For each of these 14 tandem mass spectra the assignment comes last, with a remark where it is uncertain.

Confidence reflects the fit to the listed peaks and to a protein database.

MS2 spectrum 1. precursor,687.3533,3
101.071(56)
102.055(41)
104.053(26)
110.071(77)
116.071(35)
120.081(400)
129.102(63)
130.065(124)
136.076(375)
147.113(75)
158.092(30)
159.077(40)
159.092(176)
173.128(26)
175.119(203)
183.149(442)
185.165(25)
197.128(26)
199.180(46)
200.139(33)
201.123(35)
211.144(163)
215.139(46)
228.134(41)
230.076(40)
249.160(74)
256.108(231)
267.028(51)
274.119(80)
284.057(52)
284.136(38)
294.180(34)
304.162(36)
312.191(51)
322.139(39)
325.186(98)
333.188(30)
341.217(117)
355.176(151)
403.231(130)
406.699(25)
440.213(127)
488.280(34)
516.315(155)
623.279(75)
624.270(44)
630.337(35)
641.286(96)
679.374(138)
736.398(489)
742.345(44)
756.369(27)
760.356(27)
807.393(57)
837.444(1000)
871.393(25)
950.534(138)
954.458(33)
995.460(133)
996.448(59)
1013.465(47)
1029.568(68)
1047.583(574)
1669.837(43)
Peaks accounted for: 102.055: Imm-E, 136.076: Imm-Y, 158.092: y1-NH3+, 159.077: TG internal, 159.092: Imm-W, 175.119: y1+, 183.149: PL-CO internal, 197.128: VP internal, 200.139: LN-CO internal, 211.144: PL internal, 215.139: IT internal, 228.134: LN internal, 230.076: ND internal, 256.108: b2-H2O+, 274.119: b2+, 294.180: PIT-H2O internal, 304.162: y2+, 312.191: PIT internal, 322.139: TGY internal, 325.186: PLN internal, 355.176: b3-H2O+, 403.231: y3+, 440.213: PLND internal, 516.315: y4+, 679.374: y5+, 736.398: y6+, 837.444: y7+, 950.534: y8+, 995.460: b10-H2O+, 996.448: b10-NH3+, 1013.465: b10+, 1029.568: y9-H2O+, 1047.583: y9+
Best match: WSVPLNDGGSPITGYIVER
Match probability: 99%
Explained intensity: 74%
Bond coverage: 10 of 18
Protein's organism: Danio rerio

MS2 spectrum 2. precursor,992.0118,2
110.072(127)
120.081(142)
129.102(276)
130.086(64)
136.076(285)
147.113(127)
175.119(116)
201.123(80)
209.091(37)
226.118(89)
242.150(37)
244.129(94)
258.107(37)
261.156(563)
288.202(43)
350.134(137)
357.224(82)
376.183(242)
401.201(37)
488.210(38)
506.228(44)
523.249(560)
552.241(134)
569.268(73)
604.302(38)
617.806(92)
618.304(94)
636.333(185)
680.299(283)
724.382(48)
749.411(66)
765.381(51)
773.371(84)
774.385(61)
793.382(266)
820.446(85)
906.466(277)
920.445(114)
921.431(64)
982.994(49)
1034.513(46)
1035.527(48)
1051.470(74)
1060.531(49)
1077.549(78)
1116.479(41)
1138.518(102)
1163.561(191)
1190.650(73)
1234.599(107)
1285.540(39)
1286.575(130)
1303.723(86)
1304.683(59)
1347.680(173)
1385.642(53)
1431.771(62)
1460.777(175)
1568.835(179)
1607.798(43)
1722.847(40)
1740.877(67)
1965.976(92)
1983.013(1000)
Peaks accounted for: 110.072: Imm-H, 120.081: Imm-F, 129.102: y1-H2O+, 130.086: y1-NH3+, 147.113: y1+, 242.150: QL internal, 244.129: y2-NH3+, 258.107: QE internal, 261.156: y2+, 376.183: y3+, 506.228: y4-NH3+, 523.249: y4+, 552.241: b5+, 617.806: b11++, 618.304: b11++ 13C, 636.333: y5+, 680.299: b6+, 749.411: y6+, 765.381: a7+, 793.382: b7+, 820.446: y7+, 906.466: b8+, 982.994: parent-H2O++, 1034.513: b9+, 1060.531: y9-NH3+, 1077.549: y9+, 1163.561: b10+, 1190.650: y10+, 1234.599: b11+, 1303.723: y11+, 1347.680: b12+, 1431.771: y12+, 1460.777: b13+, 1568.835: y13+, 1722.847: b15+, 1740.877: y15+, 1983.013: parent+
Best match: LEGDHQLIQEALIFDNK
Match probability: 99%
Explained intensity: 75%
Bond coverage: 14 of 16

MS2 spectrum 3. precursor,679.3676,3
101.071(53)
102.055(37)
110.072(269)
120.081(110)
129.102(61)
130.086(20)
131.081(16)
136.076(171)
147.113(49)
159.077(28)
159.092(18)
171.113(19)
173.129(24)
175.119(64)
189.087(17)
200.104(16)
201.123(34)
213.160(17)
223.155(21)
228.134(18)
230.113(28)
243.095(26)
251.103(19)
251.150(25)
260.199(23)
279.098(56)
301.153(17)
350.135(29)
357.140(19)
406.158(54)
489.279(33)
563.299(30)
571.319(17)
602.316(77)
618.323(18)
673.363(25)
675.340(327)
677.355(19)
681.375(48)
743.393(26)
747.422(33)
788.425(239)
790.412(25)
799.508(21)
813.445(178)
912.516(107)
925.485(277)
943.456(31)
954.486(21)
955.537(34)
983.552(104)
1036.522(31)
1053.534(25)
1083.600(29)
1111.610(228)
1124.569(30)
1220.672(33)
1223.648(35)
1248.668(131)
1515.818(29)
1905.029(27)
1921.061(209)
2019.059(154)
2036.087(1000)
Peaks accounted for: 101.071: Imm-Q, 102.055: Imm-E, 110.072: Imm-H, 171.113: VA internal, 173.129: TV-CO internal, 175.119: y1+, 200.104: AQ internal, 201.123: TV internal, 213.160: LV internal, 223.155: HL-CO internal, 251.150: HL internal, 301.153: y5-NH3++, 489.279: y4+, 571.319: b5+, 618.323: y5+, 673.363: parent-H2O+++, 675.340: y6+, 681.375: b12++, 788.425: y7+, 813.445: b7+, 912.516: b8+, 925.485: y8+, 983.552: b9+, 1036.522: y9-NH3+, 1053.534: y9+, 1111.610: b10+, 1220.672: a11+, 1223.648: y11+, 1248.668: b11+, 1921.061: y17+, 2036.087: parent+
Best match: DSRLVLEVAQHLGENTVR
Match probability: 99%
Explained intensity: 73%
Bond coverage: 11 of 17
Protein's organism: Danio rerio

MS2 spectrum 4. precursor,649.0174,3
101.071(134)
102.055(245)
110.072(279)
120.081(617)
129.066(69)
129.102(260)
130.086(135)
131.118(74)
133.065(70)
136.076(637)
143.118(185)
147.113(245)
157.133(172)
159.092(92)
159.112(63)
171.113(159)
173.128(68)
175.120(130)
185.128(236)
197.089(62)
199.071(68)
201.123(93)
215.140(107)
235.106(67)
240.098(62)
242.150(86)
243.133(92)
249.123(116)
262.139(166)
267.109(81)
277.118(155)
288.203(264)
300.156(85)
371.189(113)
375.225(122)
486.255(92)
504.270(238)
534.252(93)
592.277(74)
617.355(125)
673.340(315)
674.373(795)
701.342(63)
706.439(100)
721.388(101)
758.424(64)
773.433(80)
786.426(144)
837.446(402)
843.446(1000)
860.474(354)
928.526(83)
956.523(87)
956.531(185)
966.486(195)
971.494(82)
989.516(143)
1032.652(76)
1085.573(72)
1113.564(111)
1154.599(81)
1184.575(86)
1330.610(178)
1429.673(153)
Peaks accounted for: 102.055: Imm-E, 120.081: Imm-F, 129.102: y1-H2O+, 130.086: y1-NH3+, 143.118: LG-CO internal, 147.113: y1+, 171.113: LG internal, 243.133: b4-NH3++, 249.123: FT internal, 262.139: y2+, 300.156: GLE internal, 375.225: y3+, 486.255: y4-H2O+, 504.270: y4+, 617.355: y5+, 673.340: b6+, 674.373: y6+, 721.388: b14++, 773.433: y7+, 786.426: b7+, 837.446: y16-H2O++, 843.446: b8+, 860.474: y8+, 956.531: b9+, 971.494: y9-H2O+, 989.516: y9+, 1085.573: b10+, 1154.599: b11-H2O+
Best match: RPFTGNLGLESVGIELDK
Match probability: 99%
Explained intensity: 59%
Bond coverage: 12 of 17
Protein's organism: Danio rerio

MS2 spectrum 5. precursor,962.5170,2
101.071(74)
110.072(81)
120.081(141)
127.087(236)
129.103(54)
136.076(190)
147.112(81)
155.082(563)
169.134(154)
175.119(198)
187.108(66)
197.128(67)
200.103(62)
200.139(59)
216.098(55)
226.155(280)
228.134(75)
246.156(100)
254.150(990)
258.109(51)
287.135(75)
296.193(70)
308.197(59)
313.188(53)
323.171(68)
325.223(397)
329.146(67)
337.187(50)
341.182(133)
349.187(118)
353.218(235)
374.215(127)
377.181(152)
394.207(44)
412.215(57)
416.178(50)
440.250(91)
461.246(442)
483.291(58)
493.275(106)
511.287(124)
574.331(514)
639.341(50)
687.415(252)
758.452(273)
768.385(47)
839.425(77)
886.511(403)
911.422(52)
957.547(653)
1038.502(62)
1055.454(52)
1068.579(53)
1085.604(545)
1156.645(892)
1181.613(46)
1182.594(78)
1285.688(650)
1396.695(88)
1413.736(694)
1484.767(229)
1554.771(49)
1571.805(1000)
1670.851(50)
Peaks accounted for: 101.071: Imm-Q, 127.087: a2+, 155.082: b2+, 169.134: PV-CO internal, 175.119: y1+, 187.108: VS internal, 197.128: PV internal, 200.103: AQ internal, 216.098: SQ internal, 226.155: a3+, 246.156: y2+, 254.150: b3+, 258.109: QE internal, 287.135: SAQ internal, 313.188: QAI internal, 325.223: a4+, 329.146: AQE internal, 353.218: b4+, 374.215: y3+, 416.178: SAQE internal, 440.250: b5+, 461.246: y4+, 483.291: a6+, 493.275: b6-H2O+, 511.287: b6+, 574.331: y5+, 639.341: b7+, 687.415: y6+, 758.452: y7+, 768.385: b8+, 839.425: b9+, 886.511: y8+, 957.547: y9+, 1068.579: y10-NH3+, 1085.604: y10+, 1156.645: y11+, 1285.688: y12+, 1413.736: y13+, 1571.805: y15+
Best match: GPVVSAQEAQAQAILSQAR
Match probability: 99%
Explained intensity: 84%
Bond coverage: 17 of 18
Protein's organism: Danio rerio

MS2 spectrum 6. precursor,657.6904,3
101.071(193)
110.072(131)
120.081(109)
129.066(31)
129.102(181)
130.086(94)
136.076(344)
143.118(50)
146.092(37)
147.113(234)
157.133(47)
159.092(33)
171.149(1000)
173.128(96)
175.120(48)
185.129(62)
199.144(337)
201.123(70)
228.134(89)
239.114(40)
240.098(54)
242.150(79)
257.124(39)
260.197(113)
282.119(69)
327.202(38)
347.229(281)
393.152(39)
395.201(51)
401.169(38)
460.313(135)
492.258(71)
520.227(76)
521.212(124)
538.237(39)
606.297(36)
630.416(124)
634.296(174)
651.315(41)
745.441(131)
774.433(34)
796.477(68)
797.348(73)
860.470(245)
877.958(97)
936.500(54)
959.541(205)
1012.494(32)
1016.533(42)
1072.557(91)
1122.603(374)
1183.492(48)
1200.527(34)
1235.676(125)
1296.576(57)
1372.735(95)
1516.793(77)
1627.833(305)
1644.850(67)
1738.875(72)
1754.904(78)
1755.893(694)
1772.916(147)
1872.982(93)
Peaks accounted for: 101.071: Imm-Q, 110.072: Imm-H, 129.102: y1-H2O+, 130.086: y1-NH3+, 136.076: Imm-Y, 147.113: y1+, 171.149: a2+, 173.128: IS-CO internal, 199.144: b2+, 201.123: IS internal, 228.134: VQ internal, 257.124: QQ internal, 260.197: y2+, 282.119: GSH internal, 327.202: b3+, 347.229: y3+, 395.201: GSHI internal, 401.169: DDGL internal, 460.313: y4+, 630.416: y6+, 745.441: y7+, 860.470: y8+, 877.958: y16-H2O++, 936.500: y17++, 959.541: y9+, 1122.603: y10+, 1235.676: y11+, 1372.735: y12+, 1516.793: y14+, 1627.833: y15-NH3+, 1644.850: y15+, 1754.904: y16-H2O+, 1755.893: y16-NH3+, 1772.916: y16+
Best match: VVQQGSHIYVDDGLISLK
Match probability: 99%
Explained intensity: 78%
Bond coverage: 15 of 17
Protein's organism: Danio rerio

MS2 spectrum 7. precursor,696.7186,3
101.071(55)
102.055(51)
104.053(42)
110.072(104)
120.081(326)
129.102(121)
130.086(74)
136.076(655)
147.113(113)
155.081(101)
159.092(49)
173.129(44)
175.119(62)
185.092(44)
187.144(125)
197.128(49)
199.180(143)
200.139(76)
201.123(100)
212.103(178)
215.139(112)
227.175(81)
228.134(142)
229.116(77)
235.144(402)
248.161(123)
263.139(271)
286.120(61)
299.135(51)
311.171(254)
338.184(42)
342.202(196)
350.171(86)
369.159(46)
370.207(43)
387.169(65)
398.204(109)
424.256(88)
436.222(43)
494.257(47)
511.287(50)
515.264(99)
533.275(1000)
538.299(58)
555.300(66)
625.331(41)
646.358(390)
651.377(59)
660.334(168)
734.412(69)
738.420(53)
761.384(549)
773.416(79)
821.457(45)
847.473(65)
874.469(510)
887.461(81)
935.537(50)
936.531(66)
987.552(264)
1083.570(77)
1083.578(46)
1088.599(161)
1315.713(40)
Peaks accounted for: 104.053: Imm-M, 129.102: y1-H2O+, 130.086: y1-NH3+, 136.076: Imm-Y, 147.113: y1+, 155.081: PG internal, 185.092: SP internal, 187.144: LT-CO internal, 197.128: LT-H2O internal, 199.180: LI-CO internal, 200.139: LN-CO internal, 201.123: ID-CO internal, 212.103: PN internal, 215.139: LT internal, 227.175: LI internal, 228.134: LN internal, 229.116: ID internal, 235.144: a2+, 248.161: y2+, 263.139: b2+, 286.120: PGM internal, 299.135: SPN internal, 311.171: PNV internal, 342.202: LID internal, 350.171: b3+, 387.169: PGMT internal, 398.204: SPNV internal, 424.256: PNVL internal, 436.222: y4+, 515.264: y5-H2O+, 533.275: y5+, 538.299: PNVLN internal, 646.358: y6+, 651.377: PNVLNL internal, 660.334: b6+, 761.384: y7+, 773.416: b7+, 821.457: y15++, 874.469: y8+, 887.461: b8+, 987.552: y9+, 1083.578: b10-H2O+, 1088.599: y10+
Best match: VYSPNVLNLTLIDLPGMTK
Match probability: 99%
Explained intensity: 84%
Bond coverage: 15 of 18

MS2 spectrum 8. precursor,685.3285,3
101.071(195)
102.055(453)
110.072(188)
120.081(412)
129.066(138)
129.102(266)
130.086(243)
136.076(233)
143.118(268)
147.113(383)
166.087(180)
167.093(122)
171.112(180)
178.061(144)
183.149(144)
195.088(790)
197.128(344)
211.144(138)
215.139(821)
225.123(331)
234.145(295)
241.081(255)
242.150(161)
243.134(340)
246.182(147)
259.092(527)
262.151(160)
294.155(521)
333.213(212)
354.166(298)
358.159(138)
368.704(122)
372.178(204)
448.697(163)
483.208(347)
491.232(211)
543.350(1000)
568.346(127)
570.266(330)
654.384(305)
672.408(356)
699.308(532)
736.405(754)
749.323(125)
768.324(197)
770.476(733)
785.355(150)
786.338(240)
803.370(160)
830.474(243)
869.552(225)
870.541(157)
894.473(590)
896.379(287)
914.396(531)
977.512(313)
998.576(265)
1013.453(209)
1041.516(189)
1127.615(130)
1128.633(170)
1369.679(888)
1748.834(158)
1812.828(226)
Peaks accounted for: 101.071: Imm-Q, 102.055: Imm-E, 110.072: Imm-H, 120.081: Imm-F, 129.102: y1-H2O+, 130.086: y1-NH3+, 147.113: y1+, 167.093: a2+, 195.088: b2+, 246.182: y2+, 294.155: b3+, 368.704: y6++, 448.697: b8-H2O++, 491.232: PM[+15.9949]FV internal, 570.266: b5+, 672.408: y6-CH4SO+, 699.308: b6+, 736.405: y6+, 768.324: b7-H2O+, 786.338: b7+, 830.474: y8-CH4SO+, 894.473: y8+, 896.379: b8-H2O+, 914.396: b8+, 977.512: y9-CH4SO+, 1013.453: b9+, 1041.516: y9+
Best match: GHVFEESQVM[+15.9949]GTPM[+15.9949]FVVK
Match probability: 99%
Explained intensity: 46%
Bond coverage: 11 of 17
Protein's organism: Danio rerio

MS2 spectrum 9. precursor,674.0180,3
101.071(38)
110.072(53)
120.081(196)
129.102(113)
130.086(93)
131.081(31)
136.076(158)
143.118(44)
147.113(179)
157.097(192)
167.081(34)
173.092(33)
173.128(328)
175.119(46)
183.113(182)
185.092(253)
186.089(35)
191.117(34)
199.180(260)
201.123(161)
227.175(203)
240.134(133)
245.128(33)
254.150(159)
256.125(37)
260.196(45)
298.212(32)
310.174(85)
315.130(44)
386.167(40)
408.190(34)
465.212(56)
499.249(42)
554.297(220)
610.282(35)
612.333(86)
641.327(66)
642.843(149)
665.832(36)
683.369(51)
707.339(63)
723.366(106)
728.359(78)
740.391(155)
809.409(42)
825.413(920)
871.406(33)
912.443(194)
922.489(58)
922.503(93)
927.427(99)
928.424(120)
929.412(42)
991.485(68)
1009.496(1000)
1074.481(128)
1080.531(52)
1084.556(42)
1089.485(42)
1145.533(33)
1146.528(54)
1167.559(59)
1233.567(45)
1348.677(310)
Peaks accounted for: 120.081: Imm-F, 129.102: y1-H2O+, 130.086: y1-NH3+, 136.076: Imm-Y, 147.113: y1+, 157.097: PS-CO internal, 167.081: PS-H2O internal, 173.128: LS-CO internal, 183.113: LS-H2O internal, 185.092: PS internal, 186.089: NA internal, 199.180: a2+, 201.123: LS internal, 227.175: b2+, 245.128: PF internal, 298.212: b3+, 310.174: y2+, 315.130: AEN internal, 386.167: AENA internal, 408.190: PFY internal, 554.297: y4+, 612.333: b6+, 641.327: y5+, 683.369: b7+, 723.366: b8-NH3+, 728.359: y6+, 740.391: b8+, 825.413: y7+, 912.443: y8+, 922.503: b10-H2O+, 991.485: y9-H2O+, 1009.496: y9+, 1080.531: y10+, 1167.559: y11+
Best match: ILAENAAGLSAPSPSSPFYK
Match probability: 99%
Explained intensity: 74%
Bond coverage: 15 of 19
Protein's organism: Danio rerio

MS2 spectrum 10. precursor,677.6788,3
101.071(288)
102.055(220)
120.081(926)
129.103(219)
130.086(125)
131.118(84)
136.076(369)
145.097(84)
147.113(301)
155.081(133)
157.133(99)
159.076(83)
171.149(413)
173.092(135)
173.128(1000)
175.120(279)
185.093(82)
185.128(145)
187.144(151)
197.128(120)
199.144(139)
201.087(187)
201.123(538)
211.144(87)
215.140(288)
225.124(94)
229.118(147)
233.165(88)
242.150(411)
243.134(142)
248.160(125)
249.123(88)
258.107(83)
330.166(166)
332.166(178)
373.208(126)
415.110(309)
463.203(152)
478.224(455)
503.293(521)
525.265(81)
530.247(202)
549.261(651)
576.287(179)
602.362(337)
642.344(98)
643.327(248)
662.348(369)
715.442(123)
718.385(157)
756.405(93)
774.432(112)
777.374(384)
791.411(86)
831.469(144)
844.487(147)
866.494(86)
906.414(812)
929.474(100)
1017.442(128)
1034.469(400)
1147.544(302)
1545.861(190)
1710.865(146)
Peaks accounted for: 101.071: Imm-Q, 102.055: Imm-E, 157.133: LA-CO internal, 159.076: AS internal, 173.092: EA-CO internal, 173.128: a2+, 175.120: y1+, 185.128: LA internal, 201.087: EA internal, 201.123: b2+, 215.140: LE-CO internal, 225.124: LE-H2O internal, 229.118: DL internal, 242.150: LQ internal, 243.134: LE internal, 258.107: QE internal, 330.166: b3+, 478.224: y4+, 530.247: b5+, 549.261: y5+, 643.327: b6+, 662.348: y6+, 756.405: b7+, 777.374: y7+, 906.414: y8+, 1017.442: y9-NH3+, 1034.469: y9+, 1147.544: y10+, 1710.865: b16-NH3+
Best match: SLEAEILQLQEDLASSER
Match probability: 99%
Explained intensity: 56%
Bond coverage: 13 of 17
Protein's organism: Danio rerio

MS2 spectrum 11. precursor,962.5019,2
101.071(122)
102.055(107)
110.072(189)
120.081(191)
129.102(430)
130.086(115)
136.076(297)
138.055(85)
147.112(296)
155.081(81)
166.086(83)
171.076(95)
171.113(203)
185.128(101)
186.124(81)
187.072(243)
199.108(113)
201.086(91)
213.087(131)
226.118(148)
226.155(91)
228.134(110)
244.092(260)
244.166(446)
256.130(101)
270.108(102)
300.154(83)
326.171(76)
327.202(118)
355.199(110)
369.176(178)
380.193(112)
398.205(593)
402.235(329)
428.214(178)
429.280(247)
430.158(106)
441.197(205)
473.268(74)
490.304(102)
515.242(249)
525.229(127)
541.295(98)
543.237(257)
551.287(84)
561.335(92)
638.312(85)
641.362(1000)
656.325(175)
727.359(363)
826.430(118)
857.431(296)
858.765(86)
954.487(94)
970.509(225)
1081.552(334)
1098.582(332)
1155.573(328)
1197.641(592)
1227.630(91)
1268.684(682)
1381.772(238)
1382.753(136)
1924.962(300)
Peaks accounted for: 101.071: Imm-Q, 102.055: Imm-E, 129.102: y1-H2O+, 130.086: y1-NH3+, 147.112: y1+, 171.113: GL internal, 185.128: LA internal, 186.124: GK internal, 187.072: b2+, 213.087: DP internal, 226.155: y2-H2O+, 228.134: VQ internal, 244.092: b3+, 244.166: y2+, 270.108: PDG internal, 300.154: EGL internal, 398.205: PDGK internal, 429.280: y4+, 430.158: b5+, 515.242: a6+, 525.229: b6-H2O+, 543.237: b6+, 638.312: b7-H2O+, 641.362: y6+, 656.325: b7+, 727.359: b8+, 826.430: b9+, 857.431: y8+, 954.487: b10+, 970.509: y9+, 1081.552: y10-NH3+, 1098.582: y10+, 1197.641: y11+, 1268.684: y12+, 1381.772: y13+
Best match: DAGEGLLAVQITDPDGKPK
Match probability: 99%
Explained intensity: 68%
Bond coverage: 13 of 18
Protein's organism: Danio rerio

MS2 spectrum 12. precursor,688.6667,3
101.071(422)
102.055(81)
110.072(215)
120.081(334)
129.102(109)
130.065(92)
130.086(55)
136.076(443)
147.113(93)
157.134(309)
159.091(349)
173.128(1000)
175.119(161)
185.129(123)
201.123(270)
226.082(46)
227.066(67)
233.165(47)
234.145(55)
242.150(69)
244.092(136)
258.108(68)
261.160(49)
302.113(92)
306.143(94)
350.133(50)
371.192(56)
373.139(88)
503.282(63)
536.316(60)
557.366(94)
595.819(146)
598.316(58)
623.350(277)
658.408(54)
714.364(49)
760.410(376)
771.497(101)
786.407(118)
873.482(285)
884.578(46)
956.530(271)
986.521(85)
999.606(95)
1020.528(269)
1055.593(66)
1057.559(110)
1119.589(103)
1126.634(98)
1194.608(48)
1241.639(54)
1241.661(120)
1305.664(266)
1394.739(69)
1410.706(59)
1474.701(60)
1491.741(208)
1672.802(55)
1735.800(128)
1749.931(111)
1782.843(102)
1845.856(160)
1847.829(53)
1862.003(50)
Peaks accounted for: 101.071: Imm-Q, 102.055: Imm-E, 110.072: Imm-H, 120.081: Imm-F, 159.091: Imm-W, 173.128: a2+, 175.119: y1+, 201.123: b2+, 242.150: LQ internal, 244.092: QD internal, 302.113: WD internal, 536.316: y4+, 595.819: y10++, 623.350: y5+, 760.410: y6+, 873.482: y7+, 956.530: y8-CH4SO+, 1020.528: y8+, 1055.593: y9-CH4SO+, 1119.589: y9+, 1126.634: y10-CH4SO+, 1241.661: y11-CH4SO+, 1305.664: y11+, 1474.701: y12-NH3+, 1491.741: y12+, 1735.800: y14+, 1845.856: y15-H2O+
Best match: SLQDEWDAVM[+15.9949]LHSFTLR
Match probability: 99%
Explained intensity: 64%
Bond coverage: 12 of 16
Protein's organism: Danio rerio

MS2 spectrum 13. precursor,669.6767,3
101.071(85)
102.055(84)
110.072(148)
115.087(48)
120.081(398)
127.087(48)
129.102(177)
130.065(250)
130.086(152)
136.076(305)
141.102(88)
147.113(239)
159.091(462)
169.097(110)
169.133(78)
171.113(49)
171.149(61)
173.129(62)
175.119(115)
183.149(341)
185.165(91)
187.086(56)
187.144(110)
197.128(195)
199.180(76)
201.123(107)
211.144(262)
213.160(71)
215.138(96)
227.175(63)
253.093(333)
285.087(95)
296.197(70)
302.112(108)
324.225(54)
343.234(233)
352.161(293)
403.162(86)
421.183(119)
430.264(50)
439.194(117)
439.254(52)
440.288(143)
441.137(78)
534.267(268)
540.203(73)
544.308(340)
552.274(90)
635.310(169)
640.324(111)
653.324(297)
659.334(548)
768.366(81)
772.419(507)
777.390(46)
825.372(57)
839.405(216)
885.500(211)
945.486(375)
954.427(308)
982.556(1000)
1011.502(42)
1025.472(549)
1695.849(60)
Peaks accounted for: 110.072: Imm-H, 129.102: y1-H2O+, 130.086: y1-NH3+, 141.102: AP-CO internal, 147.113: y1+, 159.091: Imm-W, 169.097: AP internal, 169.133: PV-CO internal, 173.129: SI-CO internal, 183.149: PL-CO internal, 187.144: IT-CO internal, 197.128: PV internal, 199.180: LI-CO internal, 201.123: SI internal, 211.144: PL internal, 215.138: IT internal, 227.175: LI internal, 253.093: b2+, 302.112: WD internal, 324.225: PLI internal, 343.234: y3+, 352.161: b3+, 403.162: TWD internal, 421.183: b4-H2O+, 430.264: y4+, 439.194: b4+, 439.254: PLID internal, 534.267: b5-H2O+, 544.308: y6+, 552.274: b5+, 635.310: b6-H2O+, 653.324: b6+, 659.334: y7+, 772.419: y8+, 839.405: b7+, 885.500: y9+, 954.427: b8+, 982.556: y10+, 1025.472: b9+
Best match: DHVSITWDAPLIDGGSPVK
Match probability: 99%
Explained intensity: 75%
Bond coverage: 15 of 18
Protein's organism: Danio rerio

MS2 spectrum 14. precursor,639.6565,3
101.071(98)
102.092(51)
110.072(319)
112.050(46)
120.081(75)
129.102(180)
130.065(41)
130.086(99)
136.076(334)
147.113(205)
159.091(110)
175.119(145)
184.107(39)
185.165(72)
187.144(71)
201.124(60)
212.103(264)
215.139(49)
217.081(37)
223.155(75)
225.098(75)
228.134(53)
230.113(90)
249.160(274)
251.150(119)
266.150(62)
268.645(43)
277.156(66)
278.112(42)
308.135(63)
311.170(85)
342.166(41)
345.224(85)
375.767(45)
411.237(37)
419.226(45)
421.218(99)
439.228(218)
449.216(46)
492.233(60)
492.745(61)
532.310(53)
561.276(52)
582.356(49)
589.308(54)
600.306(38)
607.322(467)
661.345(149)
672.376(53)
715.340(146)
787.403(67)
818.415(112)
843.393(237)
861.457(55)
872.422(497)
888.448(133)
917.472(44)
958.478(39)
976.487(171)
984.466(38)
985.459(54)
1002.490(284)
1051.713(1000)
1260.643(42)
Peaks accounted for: 101.071: Imm-Q, 129.102: y1-H2O+, 130.086: y1-NH3+, 147.113: y1+, 201.124: y2-NH3+, 419.226: y5+, 439.228: b4-NH3+, 532.310: y6+, 600.306: b6+, 715.340: b7+, 843.393: b8+, 872.422: y18-NH3++, 958.478: y10-NH3+
Best match: RIEGSGDQVDTVQLSGGAK
Match probability: 80%

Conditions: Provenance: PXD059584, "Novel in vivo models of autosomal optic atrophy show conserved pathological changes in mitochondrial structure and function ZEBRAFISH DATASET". The sample originates from Danio rerio. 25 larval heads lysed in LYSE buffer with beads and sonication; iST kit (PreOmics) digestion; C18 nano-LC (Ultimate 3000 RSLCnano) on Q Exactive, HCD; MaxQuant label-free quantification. Experimental condition: material: larval heads. Digest: trypsin. MS instrument: Q Exactive. Processing: isotope clusters collapsed and converted to charge 1; other peaks left as measured.